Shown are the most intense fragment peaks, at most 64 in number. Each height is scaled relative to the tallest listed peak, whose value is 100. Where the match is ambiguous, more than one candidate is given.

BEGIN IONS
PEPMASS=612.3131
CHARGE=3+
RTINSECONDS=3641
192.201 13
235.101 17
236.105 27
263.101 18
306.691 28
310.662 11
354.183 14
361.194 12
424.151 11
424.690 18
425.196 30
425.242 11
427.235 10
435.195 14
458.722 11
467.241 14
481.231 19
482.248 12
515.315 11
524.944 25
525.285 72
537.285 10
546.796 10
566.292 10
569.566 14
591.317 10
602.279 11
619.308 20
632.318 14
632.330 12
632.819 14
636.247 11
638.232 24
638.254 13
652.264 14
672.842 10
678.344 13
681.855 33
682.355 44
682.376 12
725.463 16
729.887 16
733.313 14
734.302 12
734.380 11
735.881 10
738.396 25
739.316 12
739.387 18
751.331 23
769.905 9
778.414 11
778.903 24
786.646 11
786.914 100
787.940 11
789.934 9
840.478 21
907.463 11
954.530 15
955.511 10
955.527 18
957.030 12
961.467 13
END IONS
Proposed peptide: DFPLVDGHNDLPQVLR
P(correct): 99%
PTMs: none; Formula: C82H127N23O25; Monoisotopic mass: 1833.9373 Da; Matched intensity: 35%; Cleavages seen: 8 of 15; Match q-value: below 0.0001; Neutral mass: 1833.917 Da
Peak annotations: 786.914 (y14^2+), 682.355 (y12^2+ 13C), 681.855 (y12^2+), 306.691 (y5^2+), 738.396 (y13^2+), 840.478 (y7), 263.101 (b2), 955.527 (y8 13C), 725.463 (y6), 729.887 (y13-NH3^2+), 954.530 (y8), 632.330 (y11^2+), 424.151 (internal DGHN), 778.414 (y14-NH3^2+), 566.292 (y10-NH3^2+), 672.842 (y12-H2O^2+), 537.285 (y9-H2O^2+)

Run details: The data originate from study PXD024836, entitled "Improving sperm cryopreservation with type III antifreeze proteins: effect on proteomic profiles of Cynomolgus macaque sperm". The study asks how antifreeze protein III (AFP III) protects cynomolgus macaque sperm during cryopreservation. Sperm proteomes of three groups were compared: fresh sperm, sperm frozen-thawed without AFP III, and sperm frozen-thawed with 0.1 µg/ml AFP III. The protein sample was treated with trypsin for digestion. MS/MS acquired on timsTOF Pro.